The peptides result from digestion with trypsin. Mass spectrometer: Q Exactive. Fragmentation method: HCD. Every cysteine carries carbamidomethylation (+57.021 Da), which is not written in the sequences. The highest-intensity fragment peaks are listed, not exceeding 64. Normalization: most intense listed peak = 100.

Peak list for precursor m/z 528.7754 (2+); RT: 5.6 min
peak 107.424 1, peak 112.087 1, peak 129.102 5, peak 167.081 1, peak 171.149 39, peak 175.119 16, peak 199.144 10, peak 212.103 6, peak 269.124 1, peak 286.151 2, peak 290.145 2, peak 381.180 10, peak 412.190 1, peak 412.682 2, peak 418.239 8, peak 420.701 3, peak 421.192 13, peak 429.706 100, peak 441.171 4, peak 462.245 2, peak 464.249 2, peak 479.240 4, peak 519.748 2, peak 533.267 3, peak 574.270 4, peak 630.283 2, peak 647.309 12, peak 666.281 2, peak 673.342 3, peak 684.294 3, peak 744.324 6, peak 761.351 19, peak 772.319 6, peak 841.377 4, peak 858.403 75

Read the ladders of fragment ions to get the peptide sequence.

For precursor m/z 528.7754 and charge 2+: neutral mass 1055.536 Da.

The y series is read from the C-terminus and starts from water plus a proton (19.018):
y1 175.119: +156.101 = R
y2 290.145: +115.026 = D
y3 418.239: +128.094 = K
y4 533.267: +115.028 = D
y5 647.309: +114.042 = N
y6 761.351: +114.042 = N
y7 858.403: +97.052 = P
Going from the last y ion to the whole peptide (MH+): 198.14 = maybe V + V

What the steps support is {198.14}PNNDKDR; they leave the rest open.

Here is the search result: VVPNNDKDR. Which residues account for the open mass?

198.14 = VV (calculated 198.137)
Its calculated mass is 1055.536 Da, and the precursor gives 1055.536.

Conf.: secure, 99%
Peak labels: imm R-NH3 112.087 | a2 171.149 | y1 175.119 | b2 199.144 | int. PN 212.103 | y2 290.145 | y6 2+ 381.180 | y3 418.239 | y7-H2O 2+ 420.701 | y7-NH3 2+ 421.192 | y7 2+ 429.706 | int. PNND 441.171 | y8 2+ 479.240 | y4 533.267 | y5-NH3 630.283 | y5 647.309 | int. PNNDKD 684.294 | y6-NH3 744.324 | y6 761.351 | y7-NH3 841.377 | y7 858.403